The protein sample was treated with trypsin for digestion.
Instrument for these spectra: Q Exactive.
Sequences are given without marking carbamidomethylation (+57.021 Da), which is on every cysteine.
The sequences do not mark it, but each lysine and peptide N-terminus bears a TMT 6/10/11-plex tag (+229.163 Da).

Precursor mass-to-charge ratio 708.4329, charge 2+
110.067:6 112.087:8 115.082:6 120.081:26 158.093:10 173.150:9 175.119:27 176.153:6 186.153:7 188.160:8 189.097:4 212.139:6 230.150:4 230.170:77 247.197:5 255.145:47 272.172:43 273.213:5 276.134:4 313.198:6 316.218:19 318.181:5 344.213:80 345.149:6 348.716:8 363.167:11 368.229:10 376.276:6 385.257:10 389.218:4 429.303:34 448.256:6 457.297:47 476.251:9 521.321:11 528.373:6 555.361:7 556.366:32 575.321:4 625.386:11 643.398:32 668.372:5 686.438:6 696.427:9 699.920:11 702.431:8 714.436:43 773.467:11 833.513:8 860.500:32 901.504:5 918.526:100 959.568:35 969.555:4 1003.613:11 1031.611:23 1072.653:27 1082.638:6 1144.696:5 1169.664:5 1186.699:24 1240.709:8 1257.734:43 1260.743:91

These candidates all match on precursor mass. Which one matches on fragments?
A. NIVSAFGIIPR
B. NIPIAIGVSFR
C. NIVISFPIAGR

A = NIVSAFGIIPR. Matches among the b and y ions: 17 for A, 5 for B and 7 for C.

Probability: 0.99
Peak annotations:
112.087 imm R-NH3
120.081 imm F
158.093 y1-NH3
175.119 y1
230.170 tag ion
255.145 y2-NH3
272.172 y2
276.134 internal AFG
316.218 a1
318.181 internal FGI
344.213 b1
363.167 internal SAFG
368.229 y3-NH3
385.257 y3
389.218 internal AFGI
429.303 a2
457.297 b2
528.373 a3
555.361 y5
556.366 b3
625.386 b4-H2O
643.398 b4
686.438 a5
696.427 b5-H2O
699.920 prec-NH3 2+
702.431 y6
714.436 b5
773.467 y7
860.500 y8
901.504 b7-NH3
918.526 b7
959.568 y9
1003.613 a8
1031.611 b8
1072.653 y10
1144.696 b9